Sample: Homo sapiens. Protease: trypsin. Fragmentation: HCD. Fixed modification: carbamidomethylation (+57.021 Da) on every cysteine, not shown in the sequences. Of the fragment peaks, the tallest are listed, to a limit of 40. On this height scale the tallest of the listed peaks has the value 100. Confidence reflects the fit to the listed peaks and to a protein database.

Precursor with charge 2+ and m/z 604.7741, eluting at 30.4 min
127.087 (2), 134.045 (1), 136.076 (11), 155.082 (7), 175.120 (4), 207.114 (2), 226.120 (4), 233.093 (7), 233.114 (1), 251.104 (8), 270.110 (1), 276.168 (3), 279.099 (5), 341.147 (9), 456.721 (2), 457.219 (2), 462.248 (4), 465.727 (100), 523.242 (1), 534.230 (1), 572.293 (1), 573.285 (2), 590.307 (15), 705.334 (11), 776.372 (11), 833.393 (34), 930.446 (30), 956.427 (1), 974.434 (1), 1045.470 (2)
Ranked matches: {"YDPGADQWTR": "99%"}
Elemental formula: C53H73N15O18
Theoretical neutral mass: 1207.5258 Da
Bond coverage: 9 of 9
From protein: Kelch-like protein 34 (KLHL34, Q8N239)
Protein positions: 544-553
Neutral mass: 1207.534 Da
Order not shown by the fragments: none
Annotation:
* 175.120 = y1
* 276.168 = y2
* 462.248 = y3
* 590.307 = y4
* 705.334 = y5
* 776.372 = y6
* 833.393 = y7
* 930.446 = y8
* 465.727 = y8++
* 1045.470 = y9
* 523.242 = y9++
* 279.099 = b2
* 572.293 = y4-H2O
* 573.285 = y4-NH3
* 456.721 = y8-H2O++
* 251.104 = a2
* 127.087 = internal PG-CO
* 155.082 = internal PG
* 226.120 = internal PGA
* 270.110 = internal DPG
* 341.147 = internal DPGA
* 136.076 = immonium Y
* 457.219 = y8-H2O++ iso1